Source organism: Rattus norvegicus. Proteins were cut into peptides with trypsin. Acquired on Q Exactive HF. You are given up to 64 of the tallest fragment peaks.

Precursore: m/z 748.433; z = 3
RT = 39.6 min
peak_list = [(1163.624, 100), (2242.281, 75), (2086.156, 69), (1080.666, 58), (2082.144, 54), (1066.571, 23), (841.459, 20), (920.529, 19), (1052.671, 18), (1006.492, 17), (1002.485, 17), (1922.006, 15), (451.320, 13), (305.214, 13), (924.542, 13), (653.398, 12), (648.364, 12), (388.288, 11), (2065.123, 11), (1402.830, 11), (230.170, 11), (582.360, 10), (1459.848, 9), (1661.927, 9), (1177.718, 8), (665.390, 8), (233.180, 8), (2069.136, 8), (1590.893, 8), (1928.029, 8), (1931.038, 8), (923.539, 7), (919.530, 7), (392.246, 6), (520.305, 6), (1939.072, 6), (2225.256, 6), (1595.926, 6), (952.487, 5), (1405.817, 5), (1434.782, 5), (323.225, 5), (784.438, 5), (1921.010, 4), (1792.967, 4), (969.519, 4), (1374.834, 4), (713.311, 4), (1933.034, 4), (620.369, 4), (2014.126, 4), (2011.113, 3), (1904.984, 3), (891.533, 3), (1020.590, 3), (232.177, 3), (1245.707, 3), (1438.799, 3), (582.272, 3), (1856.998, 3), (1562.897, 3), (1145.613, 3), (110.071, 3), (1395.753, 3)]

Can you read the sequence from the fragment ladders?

Precursor record: m/z 748.433 | charge 3+ | neutral mass 2242.277 Da.

The y ions, taken from the C-terminus, build up from water plus a proton (19.018):
y1 451.320: +432.302 = K(+304.21)
y2 582.360: +131.040 = M
y3 653.398: +71.038 = A
y4 784.438: +131.040 = M
y5 841.459: +57.021 = G
y6 969.519: +128.060 = Q
y7 1066.571: +97.052 = P
y8 1163.624: +97.053 = P
y9 1595.926: +432.302 = K(+304.21)
Step from the last y ion to MH+: 647.36 = a stretch that the mass alone does not identify

b ladder (N-terminus first), start = proton (1.007):
b1 392.246: +391.239 = S with the terminal +304.21
b2 520.305: +128.059 = Q
b3 648.364: +128.059 = Q
b4 1080.666: +432.302 = K(+304.21)
b5 1177.718: +97.052 = P
b7 1402.830: +225.112 = a gap that fits P + Q (order open)
b8 1459.848: +57.018 = G
b9 1590.893: +131.045 = M
b10 1661.927: +71.034 = A
b11 1792.967: +131.040 = M
Subtracting water and the last b ion from MH+: 432.31 = K(+304.21)

The peptide (tmtpro)-SQQK(tmtpro)PPQGMAMK(tmtpro) is the match, with a theoretical mass of 2242.275 Da.

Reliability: 99%
Fragment annotation: 1163.624 y8, 1080.666 b4, 1066.571 y7, 841.459 y5, 1052.671 a4, 451.320 y1, 305.214 whole tag, 653.398 y3, 648.364 b3, 1402.830 b7, 582.360 y2, 1459.848 b8, 1661.927 b10, 1177.718 b5, 1590.893 b9, 392.246 b1, 520.305 b2, 1595.926 y9, 952.487 y6-NH3, 784.438 y4, 1792.967 b11, 969.519 y6, 1374.834 a7, 620.369 a3, 582.272 int. PPQGMA, 1562.897 a9